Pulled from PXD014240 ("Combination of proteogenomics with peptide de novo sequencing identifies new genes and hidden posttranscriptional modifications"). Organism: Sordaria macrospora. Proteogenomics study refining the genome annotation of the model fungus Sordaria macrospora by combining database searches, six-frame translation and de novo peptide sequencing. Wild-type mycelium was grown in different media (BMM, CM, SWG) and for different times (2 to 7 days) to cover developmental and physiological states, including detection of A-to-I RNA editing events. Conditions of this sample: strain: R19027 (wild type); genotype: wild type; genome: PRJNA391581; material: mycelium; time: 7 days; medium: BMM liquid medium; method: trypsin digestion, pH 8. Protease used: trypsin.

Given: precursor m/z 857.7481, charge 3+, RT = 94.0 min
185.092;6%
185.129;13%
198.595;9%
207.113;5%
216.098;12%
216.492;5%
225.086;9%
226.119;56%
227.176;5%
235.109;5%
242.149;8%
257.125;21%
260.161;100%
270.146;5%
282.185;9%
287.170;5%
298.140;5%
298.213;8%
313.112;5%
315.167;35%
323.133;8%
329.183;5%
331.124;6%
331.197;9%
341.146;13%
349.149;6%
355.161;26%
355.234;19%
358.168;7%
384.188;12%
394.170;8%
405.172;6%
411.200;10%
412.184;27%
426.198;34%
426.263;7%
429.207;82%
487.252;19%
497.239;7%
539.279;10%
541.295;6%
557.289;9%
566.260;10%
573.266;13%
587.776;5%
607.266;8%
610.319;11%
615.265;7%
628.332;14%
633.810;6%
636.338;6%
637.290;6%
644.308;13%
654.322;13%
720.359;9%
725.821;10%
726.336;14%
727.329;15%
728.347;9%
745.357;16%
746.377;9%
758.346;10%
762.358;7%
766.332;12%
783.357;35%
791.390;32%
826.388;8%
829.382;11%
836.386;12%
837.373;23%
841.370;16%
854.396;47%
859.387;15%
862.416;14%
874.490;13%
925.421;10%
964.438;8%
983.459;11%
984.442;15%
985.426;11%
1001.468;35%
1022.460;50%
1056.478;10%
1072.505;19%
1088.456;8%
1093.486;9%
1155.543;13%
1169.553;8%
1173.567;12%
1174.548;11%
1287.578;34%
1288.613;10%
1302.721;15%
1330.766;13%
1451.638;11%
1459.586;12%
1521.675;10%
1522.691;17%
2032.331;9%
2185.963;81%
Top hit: ATAANPGAEAFATNYAYSDAGLLAIQ
Match probability: 90%
Calculated monoisotopic mass: 2570.2289 Da
Precursor mass error: -2.5 ppm
Explained intensity: 53%
Bonds covered: 12 of 25
Taxon: Sordaria macrospora
Fragment annotation: 260.16 y2 +IQ, 331.20 y3 +A, 315.17 b4, 429.21 b5 +N, 654.32 b8 +PGA, 783.36 b9 +E, 854.40 b10 +A, 1001.47 b11 +F, 1072.51 b12 +A, 1173.57 b13 +T, 1287.58 b14 +N, 1521.68 b16 +YA, 242.15 y2-18, 226.12 b3-18, 411.20 b5-18, 412.18 b5-17, 566.26 b7-17, 637.29 b8-17, 766.33 b9-17, 836.39 b10-18, 837.37 b10-17, 983.46 b11-18, 984.44 b11-17, 1155.54 b13-18, 287.17 a4, 185.13 LA internal, 207.11 YA-28 internal, 216.10 TN internal, 227.18 LL internal, 235.11 YA internal, 257.13 AAN internal, 298.21 LLA internal, 331.12 SDAG internal, 349.15 NYA internal, 355.16 PGAE internal, 355.23 AGLL internal, 426.20 PGAEA internal, 573.27 PGAEAF internal, 1522.69 b16+i